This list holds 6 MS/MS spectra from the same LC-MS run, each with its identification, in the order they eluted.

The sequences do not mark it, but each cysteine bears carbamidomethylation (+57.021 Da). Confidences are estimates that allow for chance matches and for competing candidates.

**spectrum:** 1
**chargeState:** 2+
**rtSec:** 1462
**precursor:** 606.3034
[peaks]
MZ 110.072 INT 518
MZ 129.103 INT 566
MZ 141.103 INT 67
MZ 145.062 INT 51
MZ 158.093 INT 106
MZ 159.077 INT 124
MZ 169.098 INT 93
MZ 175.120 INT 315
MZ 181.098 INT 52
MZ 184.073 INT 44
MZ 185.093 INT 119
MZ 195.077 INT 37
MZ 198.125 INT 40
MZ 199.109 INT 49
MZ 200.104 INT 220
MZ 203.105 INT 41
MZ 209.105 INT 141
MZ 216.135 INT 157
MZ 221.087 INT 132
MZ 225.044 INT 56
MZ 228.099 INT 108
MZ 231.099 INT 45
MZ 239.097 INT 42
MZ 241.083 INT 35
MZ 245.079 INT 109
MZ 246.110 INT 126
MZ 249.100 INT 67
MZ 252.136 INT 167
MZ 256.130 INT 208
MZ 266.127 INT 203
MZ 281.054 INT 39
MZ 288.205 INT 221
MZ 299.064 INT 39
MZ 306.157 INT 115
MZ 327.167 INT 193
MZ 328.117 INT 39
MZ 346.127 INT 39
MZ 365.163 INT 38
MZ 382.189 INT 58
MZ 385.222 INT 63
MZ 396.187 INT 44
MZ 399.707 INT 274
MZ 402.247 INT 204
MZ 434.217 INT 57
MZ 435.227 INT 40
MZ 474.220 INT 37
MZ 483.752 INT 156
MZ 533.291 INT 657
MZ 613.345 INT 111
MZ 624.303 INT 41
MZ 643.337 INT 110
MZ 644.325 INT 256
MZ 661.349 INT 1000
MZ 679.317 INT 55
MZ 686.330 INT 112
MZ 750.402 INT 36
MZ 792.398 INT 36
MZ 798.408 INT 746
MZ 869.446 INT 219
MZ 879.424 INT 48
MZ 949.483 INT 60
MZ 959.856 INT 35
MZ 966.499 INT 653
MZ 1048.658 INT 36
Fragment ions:
mz,ion
110.072,immonium H
141.103,int. PA-28
145.062,b2
158.093,y1-17
159.077,int. GT
169.098,int. PA
175.120,y1
181.098,int. TP-18
199.109,int. TP
209.105,int. AH
228.099,b3-18
246.110,b3
256.130,int. GTP
266.127,int. HQ
288.205,y2
306.157,int. PAH
327.167,int. GTPA
385.222,y3-17
396.187,b5-18
399.707,y6^2
402.247,y3
434.217,int. PAHQ
435.227,y7^2
483.752,y8^2
533.291,y4
644.325,y5-17
661.349,y5
679.317,b7
798.408,y6
869.446,y7
966.499,y8
Matches: {"SGTPAHQMNLR": 0.99}
Calculated monoisotopic mass: 1210.5877 Da | Intensity explained: 72% | Bond coverage: 9 of 10 | Species: Homo sapiens

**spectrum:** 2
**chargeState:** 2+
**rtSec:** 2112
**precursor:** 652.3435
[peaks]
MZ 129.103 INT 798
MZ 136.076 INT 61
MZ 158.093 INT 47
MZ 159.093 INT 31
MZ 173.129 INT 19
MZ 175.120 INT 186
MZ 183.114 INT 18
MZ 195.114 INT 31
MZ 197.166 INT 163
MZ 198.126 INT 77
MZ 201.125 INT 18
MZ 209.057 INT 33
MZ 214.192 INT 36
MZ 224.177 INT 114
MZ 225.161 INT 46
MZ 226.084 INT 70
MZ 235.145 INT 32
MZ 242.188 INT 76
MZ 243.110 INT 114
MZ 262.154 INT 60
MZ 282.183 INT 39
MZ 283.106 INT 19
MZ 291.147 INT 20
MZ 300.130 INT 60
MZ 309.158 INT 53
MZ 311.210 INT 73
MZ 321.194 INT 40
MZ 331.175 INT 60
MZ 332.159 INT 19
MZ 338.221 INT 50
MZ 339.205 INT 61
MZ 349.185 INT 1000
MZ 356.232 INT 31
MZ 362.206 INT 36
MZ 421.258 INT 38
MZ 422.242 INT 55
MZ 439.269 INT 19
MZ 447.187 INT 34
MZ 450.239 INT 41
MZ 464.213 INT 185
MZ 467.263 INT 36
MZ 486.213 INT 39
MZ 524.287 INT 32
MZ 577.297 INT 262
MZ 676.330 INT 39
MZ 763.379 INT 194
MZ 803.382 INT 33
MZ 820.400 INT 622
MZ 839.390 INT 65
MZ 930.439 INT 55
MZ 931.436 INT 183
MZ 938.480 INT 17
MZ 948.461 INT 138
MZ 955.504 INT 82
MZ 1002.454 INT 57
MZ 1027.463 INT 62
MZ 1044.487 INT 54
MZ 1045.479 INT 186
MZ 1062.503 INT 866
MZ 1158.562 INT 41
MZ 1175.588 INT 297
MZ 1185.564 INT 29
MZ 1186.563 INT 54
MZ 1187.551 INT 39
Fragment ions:
mz,ion
158.093,y1-17
159.093,immonium W
175.120,y1
214.192,a2
224.177,b2-18
225.161,b2-17
242.188,b2
243.110,int. NQ
262.154,y2
300.130,int. NQG
331.175,y3-18
332.159,y3-17
338.221,b3-18
339.205,b3-17
349.185,y3
356.232,b3
447.187,y4-17
464.213,y4
467.263,b4-17
486.213,int. NQGW
524.287,b5-17
577.297,y5
763.379,y6
820.400,y7
931.436,y8-17
938.480,b8-17
948.461,y8
955.504,b8
1044.487,y9-18
1045.479,y9-17
1062.503,y9
1158.562,y10-17
1175.588,y10
Matches: {"KINQGWLDSSR": 0.99}
Calculated monoisotopic mass: 1302.6680 Da | Intensity explained: 71% | Bond coverage: 10 of 10 | Species: Homo sapiens

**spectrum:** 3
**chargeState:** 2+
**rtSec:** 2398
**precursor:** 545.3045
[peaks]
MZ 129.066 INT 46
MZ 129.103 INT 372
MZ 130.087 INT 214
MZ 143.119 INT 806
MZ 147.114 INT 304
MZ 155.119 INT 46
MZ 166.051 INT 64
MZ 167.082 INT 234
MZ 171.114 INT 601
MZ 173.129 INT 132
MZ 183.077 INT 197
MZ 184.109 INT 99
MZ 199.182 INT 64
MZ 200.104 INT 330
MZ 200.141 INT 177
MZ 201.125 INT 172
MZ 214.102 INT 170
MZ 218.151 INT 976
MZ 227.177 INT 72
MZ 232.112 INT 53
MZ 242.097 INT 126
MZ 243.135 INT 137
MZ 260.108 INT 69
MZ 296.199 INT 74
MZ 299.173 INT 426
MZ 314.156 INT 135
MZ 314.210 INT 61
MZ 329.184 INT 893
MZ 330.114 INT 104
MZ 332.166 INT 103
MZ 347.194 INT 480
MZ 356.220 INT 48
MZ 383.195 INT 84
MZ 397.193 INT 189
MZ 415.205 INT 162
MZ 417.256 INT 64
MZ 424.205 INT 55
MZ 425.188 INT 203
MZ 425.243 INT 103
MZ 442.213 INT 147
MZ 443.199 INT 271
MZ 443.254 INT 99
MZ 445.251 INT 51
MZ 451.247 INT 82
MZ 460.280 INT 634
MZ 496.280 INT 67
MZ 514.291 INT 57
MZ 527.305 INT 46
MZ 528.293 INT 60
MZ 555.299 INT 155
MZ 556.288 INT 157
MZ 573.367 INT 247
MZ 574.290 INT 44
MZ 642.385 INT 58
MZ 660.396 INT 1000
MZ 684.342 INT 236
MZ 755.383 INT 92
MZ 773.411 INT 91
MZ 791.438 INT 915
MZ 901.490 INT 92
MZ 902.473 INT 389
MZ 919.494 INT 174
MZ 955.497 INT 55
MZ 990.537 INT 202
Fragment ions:
mz,ion
129.103,y1-18
130.087,y1-17
143.119,a2
147.114,y1
171.114,b2
199.182,int. LI-28
200.104,int. AQ
200.141,y2-18
201.125,y2-17
218.151,y2
227.177,int. LI
232.112,int. QM-28
243.135,int. IE
260.108,int. QM
296.199,int. SLI-18
299.173,b3
314.156,int. MSL-18
314.210,int. SLI
329.184,y3-18
332.166,int. MSL
347.194,y3
356.220,int. LIE
443.254,y4-17
445.251,int. MSLI
451.247,y8-18^2
460.280,y4
573.367,y5
642.385,y6-18
660.396,y6
791.438,y7
901.490,y8-18
902.473,y8-17
919.494,y8
990.537,y9
Matches: {"VAQMSLIEAK": 0.99}
Calculated monoisotopic mass: 1088.5900 Da | Intensity explained: 75% | Bond coverage: 9 of 9 | Species: Homo sapiens

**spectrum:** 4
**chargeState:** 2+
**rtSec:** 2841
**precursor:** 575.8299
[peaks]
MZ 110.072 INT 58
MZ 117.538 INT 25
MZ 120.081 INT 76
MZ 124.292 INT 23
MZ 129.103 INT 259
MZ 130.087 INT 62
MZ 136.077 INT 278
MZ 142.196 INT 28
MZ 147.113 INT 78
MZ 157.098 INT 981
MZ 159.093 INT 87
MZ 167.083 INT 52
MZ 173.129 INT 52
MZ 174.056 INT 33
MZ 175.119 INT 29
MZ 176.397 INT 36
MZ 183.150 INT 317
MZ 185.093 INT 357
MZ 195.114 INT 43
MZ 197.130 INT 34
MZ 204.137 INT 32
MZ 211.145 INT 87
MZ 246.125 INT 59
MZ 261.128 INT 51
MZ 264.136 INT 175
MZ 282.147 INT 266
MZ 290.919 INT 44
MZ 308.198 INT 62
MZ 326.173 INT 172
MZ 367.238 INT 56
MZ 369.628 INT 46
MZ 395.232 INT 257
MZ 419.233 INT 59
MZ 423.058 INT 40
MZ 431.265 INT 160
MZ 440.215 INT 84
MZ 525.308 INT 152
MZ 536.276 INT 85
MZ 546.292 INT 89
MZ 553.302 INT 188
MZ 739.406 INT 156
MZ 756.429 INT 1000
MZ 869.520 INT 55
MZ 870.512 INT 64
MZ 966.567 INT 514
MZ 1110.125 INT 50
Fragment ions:
mz,ion
129.103,y1-18
130.087,y1-17
147.113,y1
157.098,a2
167.083,b2-18
183.150,int. PL-28
185.093,b2
195.114,int. PP
204.137,y2
211.145,int. PL
264.136,b3-18
282.147,b3
308.198,int. PPL
326.173,int. PLD
367.238,a4
395.232,b4
431.265,y4
440.215,int. PLDN
546.292,y5
553.302,int. PLDNL
739.406,y7-17
756.429,y7
869.520,y8
966.567,y9
Matches: {"SPPLPLDNLGK": 0.99}
Calculated monoisotopic mass: 1149.6394 Da | Intensity explained: 80% | Bond coverage: 7 of 10 | Species: Homo sapiens

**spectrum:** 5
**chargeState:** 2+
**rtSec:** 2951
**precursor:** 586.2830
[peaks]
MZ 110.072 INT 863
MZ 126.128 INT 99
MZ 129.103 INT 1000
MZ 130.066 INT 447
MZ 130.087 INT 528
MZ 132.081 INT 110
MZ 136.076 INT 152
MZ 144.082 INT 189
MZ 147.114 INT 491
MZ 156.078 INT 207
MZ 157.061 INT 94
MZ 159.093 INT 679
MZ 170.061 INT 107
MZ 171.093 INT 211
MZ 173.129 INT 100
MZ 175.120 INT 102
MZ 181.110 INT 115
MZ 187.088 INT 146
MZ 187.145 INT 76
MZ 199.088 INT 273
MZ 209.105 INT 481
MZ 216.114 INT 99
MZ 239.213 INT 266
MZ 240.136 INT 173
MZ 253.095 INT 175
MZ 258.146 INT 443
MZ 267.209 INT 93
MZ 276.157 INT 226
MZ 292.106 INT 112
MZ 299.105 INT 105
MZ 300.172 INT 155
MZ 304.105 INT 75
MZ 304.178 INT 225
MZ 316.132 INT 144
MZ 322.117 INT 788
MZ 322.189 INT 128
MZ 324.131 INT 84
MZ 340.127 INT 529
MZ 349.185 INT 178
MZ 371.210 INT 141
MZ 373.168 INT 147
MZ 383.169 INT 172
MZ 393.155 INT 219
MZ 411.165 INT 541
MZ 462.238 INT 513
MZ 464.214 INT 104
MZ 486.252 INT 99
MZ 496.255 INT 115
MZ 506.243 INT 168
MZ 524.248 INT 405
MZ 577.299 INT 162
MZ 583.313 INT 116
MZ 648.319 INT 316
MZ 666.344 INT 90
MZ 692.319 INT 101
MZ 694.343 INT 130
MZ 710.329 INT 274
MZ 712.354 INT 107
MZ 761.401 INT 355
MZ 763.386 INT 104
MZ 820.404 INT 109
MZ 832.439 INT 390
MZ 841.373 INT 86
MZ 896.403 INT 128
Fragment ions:
mz,ion
110.072,immonium H
129.103,y1-18
130.087,y1-17
147.114,y1
159.093,immonium W
181.110,int. HA-28
209.105,int. HA
253.095,int. DH
258.146,y2-18
276.157,y2
300.172,int. LW
316.132,int. WE
322.117,b3-18
322.189,int. HAL
324.131,int. DHA
340.127,b3
371.210,int. ALW
373.168,int. WW
383.169,a4
393.155,b4-18
411.165,b4
462.238,y3
486.252,int. LWW
496.255,a5
506.243,b5-18
524.248,b5
648.319,y4
692.319,b6-18
710.329,b6
761.401,y5
832.439,y6
896.403,b7
Matches: {"SDHALWWEK": 0.99}
Calculated monoisotopic mass: 1170.5458 Da | Intensity explained: 70% | Bond coverage: 6 of 8 | Species: Homo sapiens

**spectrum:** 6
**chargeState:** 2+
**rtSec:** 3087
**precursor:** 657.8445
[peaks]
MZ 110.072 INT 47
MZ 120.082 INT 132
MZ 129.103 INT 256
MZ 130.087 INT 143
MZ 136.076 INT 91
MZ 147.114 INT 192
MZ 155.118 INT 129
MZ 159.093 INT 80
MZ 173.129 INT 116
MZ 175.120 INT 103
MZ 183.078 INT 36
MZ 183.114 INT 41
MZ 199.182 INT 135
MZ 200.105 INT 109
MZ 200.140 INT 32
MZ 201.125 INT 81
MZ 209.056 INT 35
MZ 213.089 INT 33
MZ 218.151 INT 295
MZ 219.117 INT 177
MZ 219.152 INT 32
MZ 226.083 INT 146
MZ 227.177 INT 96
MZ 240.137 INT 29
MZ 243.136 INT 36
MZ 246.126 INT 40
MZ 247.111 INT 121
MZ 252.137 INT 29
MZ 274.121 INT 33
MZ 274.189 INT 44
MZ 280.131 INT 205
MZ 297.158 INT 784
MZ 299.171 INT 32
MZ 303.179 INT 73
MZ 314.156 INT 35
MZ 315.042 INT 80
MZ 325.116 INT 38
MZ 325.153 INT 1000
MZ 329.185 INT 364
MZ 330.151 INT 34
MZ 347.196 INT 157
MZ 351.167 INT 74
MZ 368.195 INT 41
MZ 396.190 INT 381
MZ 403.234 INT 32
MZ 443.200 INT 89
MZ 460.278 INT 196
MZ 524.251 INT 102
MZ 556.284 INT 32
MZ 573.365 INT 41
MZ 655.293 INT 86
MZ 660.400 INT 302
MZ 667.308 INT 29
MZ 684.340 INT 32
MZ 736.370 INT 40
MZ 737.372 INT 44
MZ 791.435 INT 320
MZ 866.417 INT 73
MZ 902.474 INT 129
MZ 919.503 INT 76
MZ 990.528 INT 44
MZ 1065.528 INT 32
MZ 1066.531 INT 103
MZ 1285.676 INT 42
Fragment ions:
mz,ion
129.103,y1-18
130.087,y1-17
147.114,y1
199.182,int. LI-28
200.105,int. AQ
200.140,y2-18
201.125,y2-17
209.056,b2-17
218.151,y2
219.152,y2 iso1
226.083,b2
227.177,int. LI
243.136,int. IE
297.158,a3
325.153,b3
329.185,y3-18
347.196,y3
368.195,a4
396.190,b4
460.278,y4
524.251,b5
573.365,y5
655.293,b6
660.400,y6
791.435,y7
902.474,y8-17
919.503,y8
990.528,y9
Matches: {"[-17.0265]-QNVAQMSLIEAK": 0.99}
Calculated monoisotopic mass: 1313.6649 Da | Intensity explained: 70% | Bond coverage: 10 of 11 | Species: Homo sapiens

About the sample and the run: Sample source (organism): Homo sapiens. These are HCD spectra.